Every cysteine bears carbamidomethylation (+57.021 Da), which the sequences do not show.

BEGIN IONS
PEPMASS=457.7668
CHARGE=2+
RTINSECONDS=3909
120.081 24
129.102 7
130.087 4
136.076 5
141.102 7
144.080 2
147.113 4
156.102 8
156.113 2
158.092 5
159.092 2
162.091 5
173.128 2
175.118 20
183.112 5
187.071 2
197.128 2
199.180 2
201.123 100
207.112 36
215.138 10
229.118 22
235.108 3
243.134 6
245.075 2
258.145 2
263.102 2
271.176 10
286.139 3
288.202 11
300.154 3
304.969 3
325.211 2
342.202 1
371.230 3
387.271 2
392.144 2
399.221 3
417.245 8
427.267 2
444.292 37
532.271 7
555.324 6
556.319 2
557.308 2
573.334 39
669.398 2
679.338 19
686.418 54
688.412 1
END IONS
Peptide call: DILEGVLR
Confidence: firm, 99%
Chemical formula: C40H71N11O13; Mass error: -4.6 ppm; Cleavages seen: 6 of 7; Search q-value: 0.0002; Source protein: Cytoplasmic dynein 2 heavy chain 1 (Dync2h1, Q45VK7); Location: 3014-3021; Measured neutral mass: 913.519 Da; Residues the ladder does not order: D1-I2
Labelled peaks: 175.118 -> y_1, 288.202 -> y_2, 387.271 -> y_3, 444.292 -> y_4, 573.334 -> y_5, 686.418 -> y_6, 229.118 -> b_2, 342.202 -> b_3, 158.092 -> y_1-NH3, 271.176 -> y_2-NH3, 427.267 -> y_4-NH3, 555.324 -> y_5-H2O, 201.123 -> a_2, 187.071 -> internal EG, 215.138 -> internal LE-CO, 243.134 -> internal LE, 286.139 -> internal EGV, 300.154 -> internal LEG, 399.221 -> internal LEGV

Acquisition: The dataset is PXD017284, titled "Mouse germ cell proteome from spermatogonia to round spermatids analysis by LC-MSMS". Taxon: Mus musculus. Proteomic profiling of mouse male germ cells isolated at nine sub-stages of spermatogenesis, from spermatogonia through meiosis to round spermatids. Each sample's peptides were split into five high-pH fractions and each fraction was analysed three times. The sample: material: male germ cells; time: round spermatids; fraction: fraction 1. The protease used was trypsin. Instrument: Q Exactive HF; fragmentation: HCD.